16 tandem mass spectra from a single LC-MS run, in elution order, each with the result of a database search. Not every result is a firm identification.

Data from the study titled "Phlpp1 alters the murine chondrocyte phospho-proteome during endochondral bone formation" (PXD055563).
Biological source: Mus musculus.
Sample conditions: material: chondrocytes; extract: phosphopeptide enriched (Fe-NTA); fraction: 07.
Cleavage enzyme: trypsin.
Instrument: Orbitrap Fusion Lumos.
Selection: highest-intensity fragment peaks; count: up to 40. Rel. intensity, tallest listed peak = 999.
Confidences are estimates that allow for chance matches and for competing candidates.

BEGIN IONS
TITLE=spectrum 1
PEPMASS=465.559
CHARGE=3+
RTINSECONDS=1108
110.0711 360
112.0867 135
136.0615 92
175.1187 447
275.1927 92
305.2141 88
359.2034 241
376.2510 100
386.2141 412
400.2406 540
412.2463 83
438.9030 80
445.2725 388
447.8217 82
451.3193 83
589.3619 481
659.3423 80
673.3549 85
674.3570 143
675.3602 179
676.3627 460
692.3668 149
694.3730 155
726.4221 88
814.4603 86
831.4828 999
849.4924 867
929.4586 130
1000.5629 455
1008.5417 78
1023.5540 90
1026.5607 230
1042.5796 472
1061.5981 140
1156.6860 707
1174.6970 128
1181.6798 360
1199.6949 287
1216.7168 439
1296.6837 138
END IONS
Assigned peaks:
175.1187  y1 +R
359.2034  y3 +PS
376.2510  b1 +[TMTpro]-A
112.0867  immonium R-NH3
305.2141  tag ion
Sequences that fit:
* [TMTpro]-ARS[Phospho]RT[Phospho]PSR [85%]
Mods: a TMTpro tag on the N-terminus, phosphorylation on S3 and phosphorylation on T5 | Cleavages seen: 3 of 7 | Source protein: Protein SON (Son, Q9QX47) | Neutral mass: 1393.655 Da

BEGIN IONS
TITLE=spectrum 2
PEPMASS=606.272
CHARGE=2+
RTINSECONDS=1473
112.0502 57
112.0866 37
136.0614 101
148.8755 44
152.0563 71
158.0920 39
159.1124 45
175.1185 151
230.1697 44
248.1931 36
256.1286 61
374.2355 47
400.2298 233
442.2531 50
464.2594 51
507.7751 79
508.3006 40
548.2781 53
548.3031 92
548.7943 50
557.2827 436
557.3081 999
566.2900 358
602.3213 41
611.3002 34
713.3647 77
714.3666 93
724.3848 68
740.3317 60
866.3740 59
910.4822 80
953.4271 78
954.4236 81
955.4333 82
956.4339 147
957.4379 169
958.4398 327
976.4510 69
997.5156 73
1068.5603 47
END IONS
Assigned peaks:
175.1185  y1 +R
740.3317  y8
158.0920  y1-NH3
602.3213  b5-H3PO4
557.2827  p-H3PO4++
112.0866  immonium R-NH3
Sequences that fit:
* [TMTpro]-S[Phospho]GGGGYSSR [90%]
Mods: a TMTpro tag on the N-terminus and phosphorylation on S1 | Cleavages seen: 2 of 8 | Source protein: Serine/arginine-rich splicing factor 6 (Srsf6, Q3TWW8) | Neutral mass: 1210.529 Da

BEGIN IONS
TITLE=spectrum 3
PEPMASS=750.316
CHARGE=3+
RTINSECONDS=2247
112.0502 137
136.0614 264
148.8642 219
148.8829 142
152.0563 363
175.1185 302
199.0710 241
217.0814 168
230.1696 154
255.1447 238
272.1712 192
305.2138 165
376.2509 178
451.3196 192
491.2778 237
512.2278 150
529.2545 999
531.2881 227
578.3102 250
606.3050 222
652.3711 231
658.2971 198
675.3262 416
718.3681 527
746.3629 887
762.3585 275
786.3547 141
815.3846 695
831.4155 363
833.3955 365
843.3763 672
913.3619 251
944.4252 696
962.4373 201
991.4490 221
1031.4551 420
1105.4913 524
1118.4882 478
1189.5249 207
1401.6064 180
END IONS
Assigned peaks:
175.1185  y1 +R
272.1712  y2 +P
529.2545  y4 +PC[Carbamidomethyl]
658.2971  y5 +E
786.3547  y6 +Q
843.3763  y7 +G
944.4252  y8 +T
1031.4551  y9 +S
1118.4882  y10 +S
1189.5249  y11 +A
376.2509  b1 +[TMTpro]-A
491.2778  b2 +D
606.3050  b3 +D
255.1447  y2-NH3
512.2278  y4-NH3
675.3262  b4-H3PO4
746.3629  b5-H3PO4
833.3955  b6-H3PO4
913.3619  b6-H2O
962.4373  b7-H3PO4
578.3102  a3
199.0710  internal SE-H2O
217.0814  internal SE
305.2138  tag ion
Sequences that fit:
* [TMTpro]-ADDS[Phospho]ASEASSTGQEPC[Carbamidomethyl]PR [98%]
Mods: a TMTpro tag on the N-terminus, phosphorylation on S4 and carbamidomethylation on C16 | Cleavages seen: 13 of 17 | Source protein: Kelch domain-containing protein 4 (Klhdc4, Q921I2) | Neutral mass: 2247.926 Da

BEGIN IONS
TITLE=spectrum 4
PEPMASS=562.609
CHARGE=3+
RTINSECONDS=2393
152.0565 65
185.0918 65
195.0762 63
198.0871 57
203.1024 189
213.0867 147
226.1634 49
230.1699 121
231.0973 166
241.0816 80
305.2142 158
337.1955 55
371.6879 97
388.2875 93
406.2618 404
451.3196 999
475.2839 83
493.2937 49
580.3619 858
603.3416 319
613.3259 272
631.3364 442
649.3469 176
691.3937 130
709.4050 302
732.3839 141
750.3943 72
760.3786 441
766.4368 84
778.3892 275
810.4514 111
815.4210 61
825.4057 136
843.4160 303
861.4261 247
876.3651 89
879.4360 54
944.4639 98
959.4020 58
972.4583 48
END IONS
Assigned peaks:
451.3196  y1 +K[TMTpro]
226.1634  y1++
580.3619  y2 +E
709.4050  y3 +E
810.4514  y4 +T
406.2618  b1 +[TMTpro]-T
493.2937  b2 +S
876.3651  b5 +S[Phospho]SE
691.3937  y3-H2O
475.2839  b2-H2O
649.3469  b4-H3PO4
778.3892  b5-H3PO4
879.4360  b6-H3PO4
959.4020  b6-H2O
203.1024  internal ET-CO
213.0867  internal ET-H2O
231.0973  internal ET
305.2142  tag ion
Sequences that fit:
* [TMTpro]-TSS[Phospho]SETEEK[TMTpro] [60%]
* [TMTpro]-TSSS[Phospho]ETEEK[TMTpro] [35%]
These differ only in where the modification sits.
Source protein: CD2-associated protein (Cd2ap, Q9JLQ0) | Neutral mass: 1684.805 Da

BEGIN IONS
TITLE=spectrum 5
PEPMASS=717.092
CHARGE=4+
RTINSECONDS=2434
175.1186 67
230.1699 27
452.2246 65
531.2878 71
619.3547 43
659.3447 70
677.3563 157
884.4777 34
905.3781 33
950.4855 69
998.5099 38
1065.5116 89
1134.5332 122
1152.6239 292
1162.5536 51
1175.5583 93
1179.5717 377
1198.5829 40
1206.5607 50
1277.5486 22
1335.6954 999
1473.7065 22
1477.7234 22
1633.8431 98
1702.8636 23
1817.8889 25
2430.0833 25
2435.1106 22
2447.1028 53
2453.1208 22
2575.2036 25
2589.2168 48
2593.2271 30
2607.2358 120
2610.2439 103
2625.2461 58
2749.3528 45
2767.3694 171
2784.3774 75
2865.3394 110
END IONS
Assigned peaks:
175.1186  y1 +R
531.2878  y4 +LQD
1633.8431  y11
950.4855  b6
1065.5116  b7 +D
1702.8636  y12-H3PO4
1817.8889  y13-H3PO4
1134.5332  b8-H3PO4
2865.3394  p
Sequences that fit:
* [TMTpro]-TDRGTDDS[Phospho]PK[TMTpro]NSQEDLQDR [90%]
Mods: a TMTpro tag on the N-terminus, phosphorylation on S8 and a TMTpro tag on K10 | Cleavages seen: 5 of 18 | Neutral mass: 2864.339 Da

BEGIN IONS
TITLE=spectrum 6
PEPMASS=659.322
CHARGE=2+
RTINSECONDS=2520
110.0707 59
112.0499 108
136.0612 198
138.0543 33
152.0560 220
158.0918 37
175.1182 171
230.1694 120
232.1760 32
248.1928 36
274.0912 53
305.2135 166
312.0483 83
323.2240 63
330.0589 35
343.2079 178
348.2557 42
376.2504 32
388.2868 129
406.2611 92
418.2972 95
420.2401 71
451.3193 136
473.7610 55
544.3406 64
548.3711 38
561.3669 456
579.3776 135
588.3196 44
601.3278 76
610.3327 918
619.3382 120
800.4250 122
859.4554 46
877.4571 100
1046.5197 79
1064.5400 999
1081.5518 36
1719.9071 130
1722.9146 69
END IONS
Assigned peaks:
175.1182  y1 +R
343.2079  y3 +PA
420.2401  b1 +[TMTpro]-D
158.0918  y1-NH3
800.4250  y8-H3PO4
877.4571  b6-H3PO4
610.3327  p-H3PO4++
305.2135  tag ion
Sequences that fit:
* [TMTpro]-DSTSLS[Phospho]PAR [50%]
* [TMTpro]-DS[Phospho]TSLSPAR [15%]
* [TMTpro]-DST[Phospho]SLSPAR [15%]
* [TMTpro]-DSTS[Phospho]LSPAR [10%]
These differ only in where the modification sits.
Source protein: Myc proto-oncogene protein (Myc, P01108) | Neutral mass: 1316.629 Da

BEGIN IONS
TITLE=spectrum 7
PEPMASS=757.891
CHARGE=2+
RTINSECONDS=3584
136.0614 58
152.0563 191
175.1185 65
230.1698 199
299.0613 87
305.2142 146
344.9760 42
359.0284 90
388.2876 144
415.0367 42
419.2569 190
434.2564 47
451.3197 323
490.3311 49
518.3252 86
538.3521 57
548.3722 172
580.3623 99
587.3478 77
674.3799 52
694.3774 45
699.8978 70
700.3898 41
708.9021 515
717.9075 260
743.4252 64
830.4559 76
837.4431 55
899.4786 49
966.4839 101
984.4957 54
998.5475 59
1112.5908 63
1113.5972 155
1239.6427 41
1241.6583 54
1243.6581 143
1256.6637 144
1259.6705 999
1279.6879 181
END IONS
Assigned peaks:
451.3197  y1 +K[TMTpro]
580.3623  y2 +E
743.4252  y3 +Y
830.4559  y4 +S
419.2569  b1 +[TMTpro]-N
518.3252  b2 +V
899.4786  y5-H3PO4
998.5475  y6-H3PO4
587.3478  b3-H3PO4
674.3799  b4-H3PO4
837.4431  b5-H3PO4
966.4839  b6-H3PO4
490.3311  a2
708.9021  p-H3PO4++
305.2142  tag ion
Sequences that fit:
* [TMTpro]-NVS[Phospho]SYEK[TMTpro] [95%]
Mods: a TMTpro tag on the N-terminus, phosphorylation on S3 and a TMTpro tag on K7 | Cleavages seen: 6 of 6 | Source protein: Protein kinase C and casein kinase substrate in neurons protein 2 (Pacsin2, Q9WVE8) | Neutral mass: 1513.767 Da

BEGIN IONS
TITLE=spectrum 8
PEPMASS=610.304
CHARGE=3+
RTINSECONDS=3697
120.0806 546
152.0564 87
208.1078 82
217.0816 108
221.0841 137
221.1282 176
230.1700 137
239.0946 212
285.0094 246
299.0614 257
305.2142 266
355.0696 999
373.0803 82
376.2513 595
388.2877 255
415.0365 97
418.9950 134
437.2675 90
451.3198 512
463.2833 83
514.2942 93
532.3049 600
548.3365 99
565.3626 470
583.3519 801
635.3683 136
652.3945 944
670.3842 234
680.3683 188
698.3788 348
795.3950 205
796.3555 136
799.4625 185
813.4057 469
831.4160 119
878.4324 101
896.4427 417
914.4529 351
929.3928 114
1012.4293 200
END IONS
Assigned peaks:
451.3198  y1 +K[TMTpro]
565.3626  y2 +N
652.3945  y3 +S
799.4625  y4 +F
376.2513  b1 +[TMTpro]-A
463.2833  b2 +S
929.3928  b6
548.3365  y2-NH3
635.3683  y3-NH3
532.3049  b3-H3PO4
796.3555  b5-H2O
831.4160  b6-H3PO4
1012.4293  b7-H2O
217.0816  internal DT
120.0806  immonium F
305.2142  tag ion
Sequences that fit:
* [TMTpro]-ASS[Phospho]PSDTFSNK[TMTpro] [98%]
Mods: a TMTpro tag on the N-terminus, phosphorylation on S3 and a TMTpro tag on K11 | Cleavages seen: 7 of 10 | Neutral mass: 1827.890 Da

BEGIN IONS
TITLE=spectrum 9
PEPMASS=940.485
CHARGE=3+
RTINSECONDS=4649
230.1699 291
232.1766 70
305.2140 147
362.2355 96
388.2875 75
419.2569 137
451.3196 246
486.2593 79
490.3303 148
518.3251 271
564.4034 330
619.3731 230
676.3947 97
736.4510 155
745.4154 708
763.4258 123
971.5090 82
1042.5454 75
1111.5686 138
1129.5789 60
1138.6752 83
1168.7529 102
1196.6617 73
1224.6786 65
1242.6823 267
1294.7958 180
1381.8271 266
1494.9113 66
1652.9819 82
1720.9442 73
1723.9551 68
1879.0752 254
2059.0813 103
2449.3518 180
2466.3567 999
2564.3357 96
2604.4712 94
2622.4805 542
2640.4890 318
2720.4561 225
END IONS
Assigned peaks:
451.3196  y1 +K[TMTpro]
564.4034  y2 +L
736.4510  y4 +GD
1168.7529  y5 +K[TMTpro]
362.2355  b1 +[TMTpro]-G
419.2569  b2 +G
518.3251  b3 +V
619.3731  b4 +T
676.3947  b5 +G
1294.7958  y7-H3PO4
1381.8271  y8-H3PO4
1494.9113  y9-H3PO4
1652.9819  y11-H3PO4
1879.0752  y13-H3PO4
745.4154  b6-H3PO4
971.5090  b8-H3PO4
1042.5454  b9-H3PO4
1129.5789  b10-H3PO4
490.3303  a3
305.2140  tag ion
Sequences that fit:
* [TMTpro]-GGVTGS[Phospho]PEASISGS[Phospho]K[TMTpro]GDLK[TMTpro] [85%]
* [TMTpro]-GGVTGS[Phospho]PEASIS[Phospho]GSK[TMTpro]GDLK[TMTpro] [15%]
These differ only in where the modification sits.
Mods: a TMTpro tag on the N-terminus, phosphorylation on S6, phosphorylation on S14, a TMTpro tag on K15 and a TMTpro tag on K19 | Cleavages seen: 9 of 18 | Source protein: AHNAK nucleoprotein (Ahnak, E9Q616) | Neutral mass: 2818.433 Da

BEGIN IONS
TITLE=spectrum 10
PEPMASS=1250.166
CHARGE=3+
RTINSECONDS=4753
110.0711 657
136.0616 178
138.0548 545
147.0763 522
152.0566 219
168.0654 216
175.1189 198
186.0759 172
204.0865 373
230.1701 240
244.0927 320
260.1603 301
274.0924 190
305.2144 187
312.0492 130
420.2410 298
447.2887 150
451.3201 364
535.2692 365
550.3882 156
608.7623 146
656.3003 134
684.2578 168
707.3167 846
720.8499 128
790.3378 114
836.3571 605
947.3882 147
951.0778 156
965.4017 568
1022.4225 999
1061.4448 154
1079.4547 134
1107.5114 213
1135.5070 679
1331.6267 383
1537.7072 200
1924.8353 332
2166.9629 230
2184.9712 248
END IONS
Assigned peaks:
147.0763  y1 +Q
260.1603  y2 +L
420.2410  b1 +[TMTpro]-D
535.2692  b2 +D
707.3167  b4 +GD
836.3571  b5 +E
965.4017  b6 +E
1022.4225  b7 +G
1135.5070  b8 +L
947.3882  b6-H2O
1331.6267  b10-H3PO4
2184.9712  b17-H3PO4
1107.5114  a8
244.0927  internal QD
110.0711  immonium H
305.2144  tag ion
Sequences that fit:
* [TMTpro]-DDGDEEGLLT[Phospho]HSEEELEHS[Phospho]QDTDAEDGALQ [25%]
* [TMTpro]-DDGDEEGLLTHS[Phospho]EEELEHS[Phospho]QDTDAEDGALQ [25%]
* [TMTpro]-DDGDEEGLLT[Phospho]HS[Phospho]EEELEHSQDTDAEDGALQ [15%]
* [TMTpro]-DDGDEEGLLT[Phospho]HSEEELEHSQDT[Phospho]DAEDGALQ [10%]
These differ only in where the modification sits.
Neutral mass: 3747.476 Da

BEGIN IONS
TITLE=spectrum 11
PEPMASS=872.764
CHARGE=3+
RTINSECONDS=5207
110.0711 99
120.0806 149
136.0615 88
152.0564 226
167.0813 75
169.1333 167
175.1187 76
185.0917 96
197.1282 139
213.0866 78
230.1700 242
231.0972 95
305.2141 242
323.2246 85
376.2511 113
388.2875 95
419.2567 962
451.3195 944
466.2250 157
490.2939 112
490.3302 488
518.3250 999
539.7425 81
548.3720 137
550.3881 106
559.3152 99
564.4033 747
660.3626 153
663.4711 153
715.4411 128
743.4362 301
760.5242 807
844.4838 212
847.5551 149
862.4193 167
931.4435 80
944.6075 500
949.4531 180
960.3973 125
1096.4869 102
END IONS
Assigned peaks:
451.3195  y1 +K[TMTpro]
564.4033  y2 +L
663.4711  y3 +V
760.5242  y4 +P
847.5551  y5 +S
944.6075  y6 +P
376.2511  b1 +[TMTpro]-A
490.2939  b2 +N
960.3973  b6
559.3152  b3-H3PO4
660.3626  b4-H3PO4
862.4193  b6-H3PO4
949.4531  b7-H3PO4
1096.4869  b8-H3PO4
167.0813  internal PS-H2O
169.1333  internal PV-CO
185.0917  internal PS
197.1282  internal PV
213.0866  internal TE-H2O
231.0972  internal TE
120.0806  immonium F
305.2141  tag ion
Sequences that fit:
* [TMTpro]-ANS[Phospho]TSDSM[Oxidation]FTETPSPVLK[TMTpro] [70%]
* [TMTpro]-ANST[Phospho]SDSM[Oxidation]FTETPSPVLK[TMTpro] [15%]
* [TMTpro]-ANSTS[Phospho]DSM[Oxidation]FTETPSPVLK[TMTpro] [10%]
These differ only in where the modification sits.
Source protein: Cdc42 effector protein 3 (Cdc42ep3, Q9CQC5) | Neutral mass: 2615.270 Da

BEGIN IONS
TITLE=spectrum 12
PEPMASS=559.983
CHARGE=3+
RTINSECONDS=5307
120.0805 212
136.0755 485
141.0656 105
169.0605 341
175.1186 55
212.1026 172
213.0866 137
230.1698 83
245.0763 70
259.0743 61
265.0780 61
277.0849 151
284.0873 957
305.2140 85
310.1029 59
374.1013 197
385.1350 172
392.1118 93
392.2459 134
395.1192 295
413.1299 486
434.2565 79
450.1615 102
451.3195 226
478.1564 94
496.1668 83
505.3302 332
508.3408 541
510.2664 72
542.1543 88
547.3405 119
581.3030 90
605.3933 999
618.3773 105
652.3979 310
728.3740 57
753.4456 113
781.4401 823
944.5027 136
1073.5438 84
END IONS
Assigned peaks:
451.3195  y1 +K[TMTpro]
508.3408  y2 +G
605.3933  y3 +P
392.2459  b1 +[TMTpro]-S
505.3302  b2 +I
652.3979  b3 +F
781.4401  b4 +E
944.5027  b5 +Y
1073.5438  b6 +E
753.4456  a4
120.0805  immonium F
136.0755  immonium Y
305.2140  tag ion
Sequences that fit:
* [TMTpro]-SIFEYEPGK[TMTpro] [99%]
Mods: a TMTpro tag on the N-terminus and a TMTpro tag on K9 | Cleavages seen: 8 of 8 | Source protein: Sorbin and SH3 domain-containing protein 2 (Sorbs2, Q3UTJ2) | Neutral mass: 1676.927 Da

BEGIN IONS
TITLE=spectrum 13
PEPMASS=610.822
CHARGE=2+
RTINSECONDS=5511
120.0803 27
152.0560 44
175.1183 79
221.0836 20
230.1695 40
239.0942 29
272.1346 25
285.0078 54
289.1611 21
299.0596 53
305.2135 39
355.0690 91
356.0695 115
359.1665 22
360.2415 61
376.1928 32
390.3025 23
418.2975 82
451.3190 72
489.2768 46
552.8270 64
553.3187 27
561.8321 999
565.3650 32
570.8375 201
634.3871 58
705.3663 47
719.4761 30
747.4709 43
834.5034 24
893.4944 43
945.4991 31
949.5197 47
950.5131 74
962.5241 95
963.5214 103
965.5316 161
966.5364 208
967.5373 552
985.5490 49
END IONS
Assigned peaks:
175.1183  y1 +R
289.1611  y2 +N
376.1928  y3 +S
489.2768  y4 +I
418.2975  b1 +[TMTpro]-L
565.3650  b2 +F
272.1346  y2-NH3
359.1665  y3-NH3
705.3663  y6-H3PO4
634.3871  b3-H3PO4
747.4709  b4-H3PO4
834.5034  b5-H3PO4
390.3025  a1
561.8321  p-H3PO4++
120.0803  immonium F
305.2135  tag ion
Sequences that fit:
* [TMTpro]-LFS[Phospho]ISNR [99%]
Mods: a TMTpro tag on the N-terminus and phosphorylation on S3 | Cleavages seen: 6 of 6 | Source protein: G-protein coupled receptor 161 (Gpr161, B2RPY5) | Neutral mass: 1219.629 Da

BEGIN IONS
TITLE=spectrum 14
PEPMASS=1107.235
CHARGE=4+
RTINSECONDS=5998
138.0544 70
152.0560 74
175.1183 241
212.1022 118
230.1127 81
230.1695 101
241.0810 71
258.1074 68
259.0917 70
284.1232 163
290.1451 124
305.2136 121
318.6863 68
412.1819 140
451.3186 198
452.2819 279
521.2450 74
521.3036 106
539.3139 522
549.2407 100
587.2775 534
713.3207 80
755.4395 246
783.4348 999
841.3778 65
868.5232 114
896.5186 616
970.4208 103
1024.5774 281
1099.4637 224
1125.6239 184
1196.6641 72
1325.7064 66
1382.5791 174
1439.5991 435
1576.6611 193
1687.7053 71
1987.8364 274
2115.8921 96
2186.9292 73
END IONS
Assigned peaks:
175.1183  y1 +R
290.1451  y2 +D
587.2775  y5 +PAE
1987.8364  y37++
452.2819  b1 +[TMTpro]-F
539.3139  b2 +S
783.4348  b4 +PF
896.5186  b5 +L
1024.5774  b6 +Q
1125.6239  b7 +T
1196.6641  b8 +A
1325.7064  b9 +E
713.3207  y7-H3PO4
841.3778  y8-H3PO4
970.4208  y9-H3PO4
1099.4637  y10-H3PO4
1382.5791  y13-H3PO4
1439.5991  y14-H3PO4
1576.6611  y15-H3PO4
2115.8921  y21-H3PO4
2186.9292  y22-H3PO4
521.3036  b2-H2O
755.4395  a4
868.5232  a5
212.1022  internal QT-H2O
230.1127  internal QT
241.0810  internal EE-H2O
258.1074  internal QE
259.0917  internal EE
284.1232  internal PAD
412.1819  internal PADQ
549.2407  internal PADQH
305.2136  tag ion
Sequences that fit:
* [TMTpro]-FSPFLQTAEDDTQEEVAGAPADQHGPADEEQGS[Phospho]PAEDR [99%]
Mods: a TMTpro tag on the N-terminus and phosphorylation on S33 | Cleavages seen: 11 of 37 | Source protein: Ras-responsive element-binding protein 1 (Rreb1, Q3UH06) | Neutral mass: 4424.911 Da

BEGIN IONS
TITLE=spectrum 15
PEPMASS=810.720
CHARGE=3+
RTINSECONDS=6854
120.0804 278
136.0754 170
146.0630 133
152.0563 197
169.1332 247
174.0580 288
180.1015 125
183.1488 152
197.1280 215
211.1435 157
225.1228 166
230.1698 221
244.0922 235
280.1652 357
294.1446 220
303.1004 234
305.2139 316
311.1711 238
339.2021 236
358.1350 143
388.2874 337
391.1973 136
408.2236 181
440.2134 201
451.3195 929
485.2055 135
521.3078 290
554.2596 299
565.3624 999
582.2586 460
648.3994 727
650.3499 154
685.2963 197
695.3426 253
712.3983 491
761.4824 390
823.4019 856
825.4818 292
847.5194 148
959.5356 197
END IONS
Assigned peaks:
451.3195  y1 +K[TMTpro]
565.3624  y2 +N
712.3983  y3 +M[Oxidation]
825.4818  y4 +L
174.0580  b1 +[Acetyl]-M
303.1004  b2 +E
648.3994  y3-CH4SO
761.4824  y4-CH4SO
485.2055  b4-H3PO4
582.2586  b5-H3PO4
695.3426  b6-H3PO4
823.4019  b7-H3PO4
146.0630  a1
169.1332  internal PV-CO
183.1488  internal PL-CO
197.1280  internal PV
211.1435  internal PL
244.0922  internal NE
311.1711  internal PVN
339.2021  internal PLQ
358.1350  internal NEN
440.2134  internal PVNE
554.2596  internal PVNEN
685.2963  internal PVNENM
305.2139  tag ion
Sequences that fit:
* [Acetyl]-MELS[Phospho]PLQPVNENMLM[Oxidation]NK[TMTpro] [99%]
Mods: acetylation on the N-terminus, phosphorylation on S4, oxidation on M15 and a TMTpro tag on K17 | Cleavages seen: 6 of 16 | Source protein: DNA topoisomerase 2-alpha (Top2a, Q01320) | Neutral mass: 2429.138 Da

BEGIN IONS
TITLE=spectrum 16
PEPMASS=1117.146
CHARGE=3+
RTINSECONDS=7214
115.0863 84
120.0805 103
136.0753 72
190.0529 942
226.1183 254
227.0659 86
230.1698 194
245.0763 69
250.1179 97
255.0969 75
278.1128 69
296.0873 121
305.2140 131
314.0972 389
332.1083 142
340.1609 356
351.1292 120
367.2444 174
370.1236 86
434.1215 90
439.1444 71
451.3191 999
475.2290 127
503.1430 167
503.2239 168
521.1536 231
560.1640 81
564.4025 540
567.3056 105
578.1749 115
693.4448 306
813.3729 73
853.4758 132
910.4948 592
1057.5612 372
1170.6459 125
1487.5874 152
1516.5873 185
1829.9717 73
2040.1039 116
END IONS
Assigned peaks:
451.3191  y1 +K[TMTpro]
564.4025  y2 +L
693.4448  y3 +E
853.4758  y4 +C[Carbamidomethyl]
910.4948  y5 +G
1057.5612  y6 +F
1170.6459  y7 +L
190.0529  b1 +[Acetyl]-M[Oxidation]
434.1215  b3 +ED
521.1536  b4 +S
255.0969  b2-CH4SO
370.1236  b3-CH4SO
503.1430  b4-H2O
226.1183  internal PQ
227.0659  internal ED-H2O
245.0763  internal ED
250.1179  internal NY-CO
278.1128  internal NY
314.0972  internal EDS-H2O
332.1083  internal EDS
340.1609  internal PQN
367.2444  internal PLR
503.2239  internal PQNY
120.0805  immonium F
136.0753  immonium Y
305.2140  tag ion
Sequences that fit:
* [Acetyl]-M[Oxidation]EDSMDMDMS[Phospho]PLRPQNYLFGC[Carbamidomethyl]ELK[TMTpro] [85%]
Mods: acetylation on the N-terminus, oxidation on M1, phosphorylation on S10, carbamidomethylation on C21 and a TMTpro tag on K24 | Cleavages seen: 10 of 23 | Source protein: Nucleophosmin (Npm1, Q61937) | Neutral mass: 3348.416 Da